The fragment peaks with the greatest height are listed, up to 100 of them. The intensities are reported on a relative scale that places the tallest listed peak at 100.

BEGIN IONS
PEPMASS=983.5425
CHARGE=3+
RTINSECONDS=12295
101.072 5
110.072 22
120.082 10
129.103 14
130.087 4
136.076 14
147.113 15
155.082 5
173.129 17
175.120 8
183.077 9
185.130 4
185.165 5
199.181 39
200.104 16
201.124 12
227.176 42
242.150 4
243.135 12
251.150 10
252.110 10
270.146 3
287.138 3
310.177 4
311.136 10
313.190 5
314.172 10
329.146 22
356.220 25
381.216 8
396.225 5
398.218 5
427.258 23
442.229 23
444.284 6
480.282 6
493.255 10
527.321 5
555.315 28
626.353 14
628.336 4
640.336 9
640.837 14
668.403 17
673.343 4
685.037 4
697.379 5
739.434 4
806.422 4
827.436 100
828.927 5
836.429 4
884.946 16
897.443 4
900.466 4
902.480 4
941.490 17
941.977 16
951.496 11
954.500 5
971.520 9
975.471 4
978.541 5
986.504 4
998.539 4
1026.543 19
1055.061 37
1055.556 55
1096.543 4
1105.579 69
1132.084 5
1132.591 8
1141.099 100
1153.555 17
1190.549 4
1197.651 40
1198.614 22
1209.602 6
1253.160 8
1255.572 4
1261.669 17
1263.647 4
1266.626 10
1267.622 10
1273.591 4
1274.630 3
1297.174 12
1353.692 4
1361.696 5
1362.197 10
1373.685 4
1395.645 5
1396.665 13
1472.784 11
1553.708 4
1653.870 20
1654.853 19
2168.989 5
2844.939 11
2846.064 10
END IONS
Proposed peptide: LLEAQIATGGIIDPEESHRLPVEVAYK (good)
Elemental formula: C132H214N34O42
Calculated mass: 2947.5655 Da
Precursor mass error: +13.6 ppm
Intensity explained: 68%
Bond coverage: 15 of 26
Neutral mass: 2947.606 Da
Residues the ladder does not order: G10-I11, P14-E23
Explained peaks: 101.072: immonium Q; 110.072: immonium H; 129.103: y1-H2O; 130.087: y1-NH3; 136.076: immonium Y; 147.113: y1; 185.130: int IA; 199.181: a2; 200.104: int AQ; 227.176: b2; 242.150: int QI; 243.135: int LE; 287.138: int ATGG; 310.177: y2; 311.136: int EAQ-H2O; 313.190: int AQI; 314.172: int LEA; 329.146: int EAQ; 356.220: b3; 381.216: y3; 427.258: b4; 442.229: int LEAQ; 480.282: y4; 527.321: a5; 555.315: b5; 668.403: b6; 739.434: b7; 827.436: y14(2+); 884.946: y15(2+); 941.490: y16(2+); 1026.543: y18(2+); 1055.061: y19(2+); 1055.556: y19(2+) M+1; 1105.579: y20(2+); 1132.084: y21-H2O(2+); 1132.591: y21-NH3(2+); 1141.099: y21(2+); 1197.651: y22(2+); 1253.160: y23-NH3(2+); 1261.669: y23(2+); 1297.174: y24(2+); 1361.696: y25(2+); 1362.197: y25(2+) M+1; 1653.870: y14

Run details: Origin (species): Homo sapiens. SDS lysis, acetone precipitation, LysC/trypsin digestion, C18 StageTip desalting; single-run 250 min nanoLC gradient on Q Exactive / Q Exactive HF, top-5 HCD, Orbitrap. Sample conditions: material: cell line; strain: TYKNU. Digestion enzyme: trypsin. Spectra were acquired by HCD fragmentation.